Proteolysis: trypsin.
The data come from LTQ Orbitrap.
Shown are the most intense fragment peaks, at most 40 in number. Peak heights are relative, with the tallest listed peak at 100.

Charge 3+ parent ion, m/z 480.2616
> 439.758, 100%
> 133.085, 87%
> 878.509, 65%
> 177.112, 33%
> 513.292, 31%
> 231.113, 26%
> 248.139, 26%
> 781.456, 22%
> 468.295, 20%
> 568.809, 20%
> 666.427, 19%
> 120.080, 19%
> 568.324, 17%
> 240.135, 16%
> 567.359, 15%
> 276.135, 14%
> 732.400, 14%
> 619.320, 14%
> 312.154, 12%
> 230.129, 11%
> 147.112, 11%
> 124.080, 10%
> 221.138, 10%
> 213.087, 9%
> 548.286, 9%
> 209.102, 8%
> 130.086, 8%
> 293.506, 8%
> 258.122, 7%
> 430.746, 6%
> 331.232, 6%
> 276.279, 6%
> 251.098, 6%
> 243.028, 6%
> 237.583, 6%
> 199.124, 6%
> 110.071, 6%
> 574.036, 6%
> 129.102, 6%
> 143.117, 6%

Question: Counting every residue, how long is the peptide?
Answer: It has 13 residues.

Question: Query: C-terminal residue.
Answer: Lysine (K).

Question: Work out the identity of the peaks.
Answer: 147.112: y1, 331.232: y3, 468.295: y4, 567.359: y5, 666.427: y6, 781.456: y7, 878.509: y8, 439.758: y8++, 513.292: y9++, 129.102: y1-H2O, 130.086: y1-NH3, 568.809: y10-NH3++, 209.102: internal HA, 213.087: internal PD, 248.139: internal QF-CO, 276.135: internal QF, 312.154: internal PDV, 619.320: internal PDVVHA, 110.071: immonium H, 120.080: immonium F

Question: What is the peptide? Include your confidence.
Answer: DGIQFPDVVHALK
Probability: 99%

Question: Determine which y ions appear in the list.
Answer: y1, y3, y4, y5, y6, y7, y8 and y9.